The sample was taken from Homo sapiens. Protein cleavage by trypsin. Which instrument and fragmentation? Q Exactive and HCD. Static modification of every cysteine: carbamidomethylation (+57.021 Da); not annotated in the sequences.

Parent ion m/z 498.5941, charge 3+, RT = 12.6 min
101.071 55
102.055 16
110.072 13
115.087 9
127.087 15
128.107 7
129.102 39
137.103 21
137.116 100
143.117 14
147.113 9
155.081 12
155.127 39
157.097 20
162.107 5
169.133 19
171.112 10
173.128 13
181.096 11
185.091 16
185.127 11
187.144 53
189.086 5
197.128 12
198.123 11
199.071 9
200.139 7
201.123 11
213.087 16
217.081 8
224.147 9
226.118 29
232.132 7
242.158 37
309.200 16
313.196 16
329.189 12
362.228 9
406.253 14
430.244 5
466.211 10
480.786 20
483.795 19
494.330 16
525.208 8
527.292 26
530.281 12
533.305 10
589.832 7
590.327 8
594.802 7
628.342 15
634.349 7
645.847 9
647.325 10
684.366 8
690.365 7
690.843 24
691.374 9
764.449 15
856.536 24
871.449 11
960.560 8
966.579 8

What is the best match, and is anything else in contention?
  LSSEQEK(+8.01)EEIASK(+8.01) [firm]

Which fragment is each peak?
{"137.116": "y1-18", "101.071": "imm. Q", "155.127": "y1", "242.158": "y2", "690.843": "y12^2+", "102.055": "imm. E", "313.196": "y3", "173.128": "a2", "530.281": "y9-18^2+", "201.123": "b2", "647.325": "y11^2+", "224.147": "y2-18", "684.366": "y6", "594.802": "y10-18^2+"}

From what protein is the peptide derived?
Kinesin-like protein KIF20B (KIF20B, Q96Q89), residues 204 to 216.

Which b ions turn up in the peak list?
b2.

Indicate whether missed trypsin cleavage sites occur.
Count: 0.